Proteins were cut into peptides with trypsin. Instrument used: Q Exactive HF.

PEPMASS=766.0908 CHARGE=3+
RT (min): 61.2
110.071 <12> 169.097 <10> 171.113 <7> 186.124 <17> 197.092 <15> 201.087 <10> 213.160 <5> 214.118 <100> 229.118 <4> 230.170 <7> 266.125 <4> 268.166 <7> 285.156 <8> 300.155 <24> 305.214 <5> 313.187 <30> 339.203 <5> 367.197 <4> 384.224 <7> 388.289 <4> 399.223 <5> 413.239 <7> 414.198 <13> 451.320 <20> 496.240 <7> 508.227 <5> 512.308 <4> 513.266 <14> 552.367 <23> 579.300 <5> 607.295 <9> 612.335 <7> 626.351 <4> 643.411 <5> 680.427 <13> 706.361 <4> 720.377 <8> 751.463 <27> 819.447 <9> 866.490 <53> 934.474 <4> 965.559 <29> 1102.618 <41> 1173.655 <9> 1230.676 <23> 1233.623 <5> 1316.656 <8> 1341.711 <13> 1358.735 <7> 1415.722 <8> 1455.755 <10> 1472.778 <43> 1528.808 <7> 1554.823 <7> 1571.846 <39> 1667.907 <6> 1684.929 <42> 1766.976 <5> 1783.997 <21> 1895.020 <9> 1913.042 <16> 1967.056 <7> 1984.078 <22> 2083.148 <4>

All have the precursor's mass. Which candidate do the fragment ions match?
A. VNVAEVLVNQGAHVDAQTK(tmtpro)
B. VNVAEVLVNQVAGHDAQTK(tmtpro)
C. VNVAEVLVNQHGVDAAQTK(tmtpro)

Pick A, VNVAEVLVNQGAHVDAQTK(tmtpro). Matched b and y fragment ions: 22 for A, 19 for B and 18 for C.

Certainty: 99%
Assignments: {"451.320": "y1", "552.367": "y2", "680.427": "y3", "751.463": "y4", "866.490": "y5", "965.559": "y6", "1102.618": "y7", "1173.655": "y8", "1230.676": "y9", "1358.735": "y10", "1472.778": "y11", "1571.846": "y12", "1684.929": "y13", "1783.997": "y14", "1913.042": "y15", "1984.078": "y16", "2083.148": "y17", "214.118": "b2", "313.187": "b3", "384.224": "b4", "513.266": "b5", "612.335": "b6", "1341.711": "y10-NH3", "1455.755": "y11-NH3", "1554.823": "y12-NH3", "1667.907": "y13-NH3", "1766.976": "y14-NH3", "1895.020": "y15-H2O", "1967.056": "y16-NH3", "197.092": "b2-NH3", "367.197": "b4-NH3", "496.240": "b5-NH3", "186.124": "a2", "171.113": "VA internal", "201.087": "AE internal", "213.160": "VL internal", "229.118": "EV internal", "266.125": "GAH internal", "285.156": "NVA internal", "300.155": "VAE internal", "399.223": "VAEV internal", "413.239": "AEVL internal", "414.198": "NVAE internal", "110.071": "imm H", "305.214": "cleaved tag"}